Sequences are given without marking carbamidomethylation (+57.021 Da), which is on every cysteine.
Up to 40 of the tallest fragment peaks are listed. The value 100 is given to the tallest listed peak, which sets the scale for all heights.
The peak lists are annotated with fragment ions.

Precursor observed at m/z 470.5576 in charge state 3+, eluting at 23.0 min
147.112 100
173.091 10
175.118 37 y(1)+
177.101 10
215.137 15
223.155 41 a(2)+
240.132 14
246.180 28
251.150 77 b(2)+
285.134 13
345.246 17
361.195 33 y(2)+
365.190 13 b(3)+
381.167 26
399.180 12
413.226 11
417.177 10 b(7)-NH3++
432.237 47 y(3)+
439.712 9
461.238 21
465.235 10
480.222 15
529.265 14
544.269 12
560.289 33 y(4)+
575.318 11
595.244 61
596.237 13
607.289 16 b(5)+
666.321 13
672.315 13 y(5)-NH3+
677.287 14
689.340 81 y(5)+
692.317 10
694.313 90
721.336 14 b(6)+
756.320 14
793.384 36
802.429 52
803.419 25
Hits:
1. IHNQNNEQAWR [99%]
Molecular formula: C59H88N22O19 | Calculated monoisotopic mass: 1408.6596 Da | Mass error: -6.1 ppm | Explained intensity: 38% | Bond coverage: 8 of 10 | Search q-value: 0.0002 | Protein's organism: Cricetulus griseus | Residues the ladder does not order: I1-H2, Q4-N5
Another precursor seems to contribute: HLNDDVVK, charge 2, m/z 470.25; its peaks: 147.112 y(1)+ | 246.180 y(2)+ | 345.246 y(3)+ | 595.244 b(5)+ | 694.313 b(6)+ | 793.384 b(7)+ | 802.429 y(7)+

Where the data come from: Organism: Cricetulus griseus. Recorded for this sample: strain: CHO-K1 (monoclonal antibody producing); material: cells; medium: SFM-II; treatment: temperature shift to 31 °C. Proteins were digested with trypsin. Run on Orbitrap Eclipse, fragmented with HCD.